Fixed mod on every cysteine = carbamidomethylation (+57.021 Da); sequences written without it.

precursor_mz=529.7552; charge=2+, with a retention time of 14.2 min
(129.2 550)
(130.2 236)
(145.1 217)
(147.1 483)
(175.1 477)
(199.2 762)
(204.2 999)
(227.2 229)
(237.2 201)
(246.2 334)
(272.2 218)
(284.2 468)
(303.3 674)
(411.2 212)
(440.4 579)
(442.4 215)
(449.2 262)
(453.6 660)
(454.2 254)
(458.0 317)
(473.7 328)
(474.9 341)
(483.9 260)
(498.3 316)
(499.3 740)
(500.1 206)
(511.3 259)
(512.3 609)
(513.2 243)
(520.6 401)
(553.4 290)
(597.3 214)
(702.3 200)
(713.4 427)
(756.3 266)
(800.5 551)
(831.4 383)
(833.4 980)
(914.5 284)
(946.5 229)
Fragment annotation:
mz,ion
147.1,y(1)
204.2,y(2)
303.3,y(3)
440.4,y(4)
553.4,y(5)
713.4,y(6)
800.5,y(7)
914.5,y(8)
458.0,y(8)^2+
145.1,b(2)
756.3,b(7)
129.2,y(1)-18
520.6,parent-18^2+
Leading candidate: GSNSCLHVGK
Posterior probability: 99%
Molecular formula: C42H71N15O15S; Calculated monoisotopic mass: 1057.4975 Da; Intensity explained: 38%; Backbone bonds with an ion: 8 of 9; Source protein: Sperm-associated antigen 1 (SPAG1, Q07617); Observed mass: 1057.496 Da; Residues the ladder does not order: G1-S2

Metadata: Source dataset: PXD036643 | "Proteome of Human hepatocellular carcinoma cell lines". Sample organism: Homo sapiens. The sample: run type: fraction series; strain: HCCLM3; material: cultured cells; health: hepatocellular carcinoma; medium: DMEM with 10% fetal bovine serum; extract: whole-cell lysate tryptic peptides, high-pH reversed-phase fractionated; fraction: 2. Protease used: trypsin. Instrument used: Q Exactive HF. Fragmentation used: HCD. Fragment masses are of low resolution, good to about 0.5 m/z.